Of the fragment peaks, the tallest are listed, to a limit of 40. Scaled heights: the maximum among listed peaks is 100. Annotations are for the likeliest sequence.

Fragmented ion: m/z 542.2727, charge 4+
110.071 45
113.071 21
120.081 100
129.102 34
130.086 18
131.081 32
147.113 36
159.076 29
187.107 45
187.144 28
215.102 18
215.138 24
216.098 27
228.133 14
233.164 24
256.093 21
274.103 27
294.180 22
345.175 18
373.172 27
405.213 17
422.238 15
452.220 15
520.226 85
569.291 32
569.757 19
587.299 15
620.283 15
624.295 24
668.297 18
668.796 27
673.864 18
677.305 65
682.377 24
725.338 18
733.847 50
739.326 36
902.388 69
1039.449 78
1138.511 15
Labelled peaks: y1 (147.113); y2 (294.180); y3 (422.238); y5 (624.295); y6 (739.326); y7 (902.388); y8 (1039.449); y8^2 (520.226); y9 (1138.511); y9^2 (569.757); y10^2 (620.283); y11^2 (677.305); y12^2 (733.847); b2 (159.076); b3 (274.103); b4 (373.172); b6 (587.299); y1-18 (129.102); y1-17 (130.086); y3-17 (405.213); y11-18^2 (668.297); y11-17^2 (668.796); y12-17^2 (725.338); b3-18 (256.093); b6-18 (569.291); b7-18 (682.377); a2 (131.081); a4 (345.175); DV-28 internal (187.107); IT-28 internal (187.144); DV internal (215.102); IT internal (215.138); NT internal (216.098); LN internal (228.133); immonium H (110.071); immonium F (120.081)
Candidate sequences:
#1 GTDVITLLNTVHYDSDQFK - 99%
Mods: none
Molecular formula: C96H148N24O33
Calculated mass: 2165.0641 Da
Share of listed intensity explained: 94%
Observed mass: 2165.062 Da

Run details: Organism of origin: Mus musculus. Recorded for this sample: genotype: wild type; material: lung; extract: integral membrane fraction (carbonate-extracted); time: adult. Proteolytic enzyme: trypsin.